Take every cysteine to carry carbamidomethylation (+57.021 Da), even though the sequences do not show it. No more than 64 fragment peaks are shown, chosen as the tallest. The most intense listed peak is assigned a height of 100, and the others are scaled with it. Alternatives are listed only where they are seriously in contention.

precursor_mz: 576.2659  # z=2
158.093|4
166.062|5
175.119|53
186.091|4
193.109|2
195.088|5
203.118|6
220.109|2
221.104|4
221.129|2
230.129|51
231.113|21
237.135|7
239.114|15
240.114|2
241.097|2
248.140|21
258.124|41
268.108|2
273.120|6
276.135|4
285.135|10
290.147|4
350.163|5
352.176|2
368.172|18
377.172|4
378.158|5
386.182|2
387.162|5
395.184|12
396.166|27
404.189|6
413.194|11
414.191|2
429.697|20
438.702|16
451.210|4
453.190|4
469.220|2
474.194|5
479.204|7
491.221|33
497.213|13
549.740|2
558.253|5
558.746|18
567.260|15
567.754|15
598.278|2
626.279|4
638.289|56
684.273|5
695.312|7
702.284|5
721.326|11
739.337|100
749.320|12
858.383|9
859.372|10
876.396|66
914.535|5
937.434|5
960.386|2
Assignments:
175.119,y1+ +R
290.147,y2+ +D
404.189,y3+ +N
491.221,y4+ +S
638.289,y5+ +F
739.337,y6+ +T
876.396,y7+ +H
438.702,y7++
276.135,b2+ +QF
413.194,b3+ +H
158.093,y1-NH3+
273.120,y2-NH3+
386.182,y3-H2O+
387.162,y3-NH3+
474.194,y4-NH3+
721.326,y6-H2O+
858.383,y7-H2O+
859.372,y7-NH3+
429.697,y7-H2O++
258.124,b2-H2O+
395.184,b3-H2O+
396.166,b3-NH3+
497.213,b4-NH3+
960.386,b8-NH3+
248.140,a2+
567.260,precursor-H2O++
567.754,precursor-NH3++
221.104,int(HT-H2O)
239.114,int(HT)
285.135,int(FH)
ID: QFHTFSNDR, 99%
Chemical formula: C50H70N16O16
Mass error: +1.5 ppm
Share of listed intensity explained: 72%
Neutral mass: 1150.517 Da
Order not fixed by the main ion series: Q1-F2

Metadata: Origin (species): Nitrospira marina Nb-295. The sample: strain: Nb-295; material: cells. The protease used was trypsin. The mass spectrometer used for acquisition was Q Exactive.